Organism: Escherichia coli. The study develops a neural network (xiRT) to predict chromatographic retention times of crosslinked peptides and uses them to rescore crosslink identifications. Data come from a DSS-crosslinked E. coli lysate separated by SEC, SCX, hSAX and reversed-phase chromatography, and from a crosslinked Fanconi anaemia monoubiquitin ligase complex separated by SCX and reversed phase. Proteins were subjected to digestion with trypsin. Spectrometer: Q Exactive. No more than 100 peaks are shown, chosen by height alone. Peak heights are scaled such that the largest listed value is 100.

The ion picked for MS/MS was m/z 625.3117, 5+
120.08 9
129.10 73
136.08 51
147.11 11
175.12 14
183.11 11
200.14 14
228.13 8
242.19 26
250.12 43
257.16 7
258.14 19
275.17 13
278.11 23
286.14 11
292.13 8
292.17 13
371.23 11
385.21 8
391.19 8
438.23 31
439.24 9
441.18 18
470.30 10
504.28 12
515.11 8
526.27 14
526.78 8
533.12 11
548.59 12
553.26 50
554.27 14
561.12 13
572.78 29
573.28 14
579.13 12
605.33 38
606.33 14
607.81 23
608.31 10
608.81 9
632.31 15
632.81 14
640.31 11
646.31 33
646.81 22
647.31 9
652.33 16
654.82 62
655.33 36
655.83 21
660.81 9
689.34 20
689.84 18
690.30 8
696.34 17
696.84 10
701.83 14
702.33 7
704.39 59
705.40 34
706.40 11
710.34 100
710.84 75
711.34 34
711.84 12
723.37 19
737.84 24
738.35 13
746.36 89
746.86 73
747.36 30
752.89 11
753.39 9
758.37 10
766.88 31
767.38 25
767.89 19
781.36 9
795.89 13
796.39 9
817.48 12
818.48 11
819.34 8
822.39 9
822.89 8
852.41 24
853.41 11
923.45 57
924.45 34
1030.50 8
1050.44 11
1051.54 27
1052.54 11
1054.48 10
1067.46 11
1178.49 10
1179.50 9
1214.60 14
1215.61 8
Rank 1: LKEVMEYHNFQLVNYYKAEAVDYQK
Reliability: 99%
Other candidates: none
Theoretical neutral mass: 3121.5219 Da
Explained intensity: 71%
Cleavages seen: 20 of 24
From protein: Adenylosuccinate synthetase (purA, P0A7D6)
Position in protein: 162-186
Observed mass: 3121.522 Da
Order not shown by the fragments: L1-K2, M5-H8
Ions assigned: b11^2 710.34, y12^2 746.36, b11^2+i 710.84, y12^2+i 746.86, y1-18 129.10, y8 923.45, Imm-Y 136.08, y4 553.26, internal NY-28 250.12, y8+i 924.45, b11^2+2i 711.34, b10^2 646.31, b12^2 766.88, y3 438.23, y12^2+2i 747.36, b9^2 572.78, y9 1051.54, b2 242.19, b12^2+i 767.38, y7 852.41, y12-17^2 737.84, y10^2 607.81, internal NY 278.11, b10^2+i 646.81, y11^2 689.34, y6 723.37, y2-17 258.14, b12^2+2i 767.89, internal NYY 441.18, y11^2+i 689.84, y5 652.33, y4+i 554.27, internal KA 200.14, b9^2+i 573.28, y10 1214.60, b11-17^2 701.83, y9^2 526.27, b5-18^2 292.17, y12-17^2+i 738.35, y13^2 795.89, y2 275.17, b11^2+3i 711.84, b3 371.23, y1 147.11, y7+i 853.41, internal AVD 286.14, y9+i 1052.54, b12-17^2 758.37, b4 470.30, y10^2+i 608.31, b10^2+2i 647.31, Imm-F 120.08, y3+i 439.24, y13^2+i 796.39, y10^2+2i 608.81, y10+i 1215.61, b8 1030.50, y9^2+i 526.78, internal YQ 292.13, b11-17^2+i 702.33, y2-18 257.16